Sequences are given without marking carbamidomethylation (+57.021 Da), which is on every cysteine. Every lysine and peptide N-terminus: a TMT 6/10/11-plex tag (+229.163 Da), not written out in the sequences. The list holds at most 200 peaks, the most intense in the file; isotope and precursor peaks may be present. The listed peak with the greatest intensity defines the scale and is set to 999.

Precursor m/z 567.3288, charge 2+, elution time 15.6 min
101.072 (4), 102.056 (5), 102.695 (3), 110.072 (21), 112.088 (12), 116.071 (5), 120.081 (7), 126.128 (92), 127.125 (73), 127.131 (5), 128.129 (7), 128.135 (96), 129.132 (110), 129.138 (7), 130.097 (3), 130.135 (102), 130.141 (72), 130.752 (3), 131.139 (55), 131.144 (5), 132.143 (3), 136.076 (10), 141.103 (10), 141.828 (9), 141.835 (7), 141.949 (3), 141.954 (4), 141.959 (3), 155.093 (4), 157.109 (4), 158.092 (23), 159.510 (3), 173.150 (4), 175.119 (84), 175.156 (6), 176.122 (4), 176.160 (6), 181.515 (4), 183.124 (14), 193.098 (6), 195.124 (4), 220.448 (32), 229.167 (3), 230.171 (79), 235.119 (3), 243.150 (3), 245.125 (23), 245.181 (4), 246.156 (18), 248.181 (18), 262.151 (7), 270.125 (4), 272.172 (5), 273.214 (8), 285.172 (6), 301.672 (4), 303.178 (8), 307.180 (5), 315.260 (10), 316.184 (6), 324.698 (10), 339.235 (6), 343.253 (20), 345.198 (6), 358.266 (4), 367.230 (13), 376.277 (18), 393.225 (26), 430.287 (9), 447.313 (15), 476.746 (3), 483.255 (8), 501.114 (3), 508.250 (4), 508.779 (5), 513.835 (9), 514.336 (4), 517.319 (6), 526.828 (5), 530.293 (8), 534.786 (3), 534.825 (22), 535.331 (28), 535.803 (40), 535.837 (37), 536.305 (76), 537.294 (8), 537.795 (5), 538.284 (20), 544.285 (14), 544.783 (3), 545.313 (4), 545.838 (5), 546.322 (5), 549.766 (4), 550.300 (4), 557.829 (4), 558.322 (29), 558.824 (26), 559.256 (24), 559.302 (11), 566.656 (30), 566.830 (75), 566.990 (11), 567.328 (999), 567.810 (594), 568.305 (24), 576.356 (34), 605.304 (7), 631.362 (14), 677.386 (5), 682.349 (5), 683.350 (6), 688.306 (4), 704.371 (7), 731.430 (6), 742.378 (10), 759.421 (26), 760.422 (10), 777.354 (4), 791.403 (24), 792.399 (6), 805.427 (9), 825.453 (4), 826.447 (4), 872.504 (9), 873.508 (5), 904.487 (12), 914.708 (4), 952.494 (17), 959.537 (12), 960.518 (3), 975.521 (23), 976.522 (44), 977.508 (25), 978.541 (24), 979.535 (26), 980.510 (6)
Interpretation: LSSNQISR
Confidence: almost certain, 99%
Modified residues: only the fixed ones
Molecular formula: C44[13C]4H85N14[15N]O16
Error: +2.4 ppm
Backbone bonds with an ion: 7 of 7
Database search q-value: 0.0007
Protein match: Diguanylate phosphodiesterase (DQK91_01710, A0A6P1ZLJ6)
Location: 237-244
Peak identities: [(175.119, "y1"), (262.151, "y2"), (704.371, "y6"), (791.403, "y7"), (343.253, "b1"), (430.287, "b2"), (517.319, "b3"), (631.362, "b4"), (759.421, "b5"), (872.504, "b6"), (959.537, "b7"), (157.109, "y1-H2O"), (158.092, "y1-NH3"), (245.125, "y2-NH3"), (315.260, "a1"), (731.430, "a5"), (558.322, "precursor-H2O++"), (567.328, "precursor++"), (101.072, "imm(Q)"), (112.088, "imm(R-NH3)"), (230.171, "intact tag"), (126.128, "reporter ion"), (127.125, "reporter ion"), (127.131, "reporter ion"), (128.129, "reporter ion"), (128.135, "reporter ion"), (129.132, "reporter ion"), (129.138, "reporter ion"), (130.135, "reporter ion"), (130.141, "reporter ion"), (131.139, "reporter ion"), (131.144, "reporter ion"), (132.143, "reporter ion M+1"), (176.122, "y1 M+1"), (558.824, "precursor-H2O++ M+1"), (760.422, "b5 M+1"), (792.399, "y7 M+1"), (873.508, "b6 M+1")]

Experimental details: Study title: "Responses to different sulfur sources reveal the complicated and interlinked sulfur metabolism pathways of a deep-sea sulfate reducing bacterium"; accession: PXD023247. This one is from Oceanidesulfovibrio marinus. Recorded for this sample: run type: fraction series; strain: CS1; material: cells. Peptides were produced with trypsin as the protease. Acquisition details: instrument Q Exactive Plus, fragmentation HCD.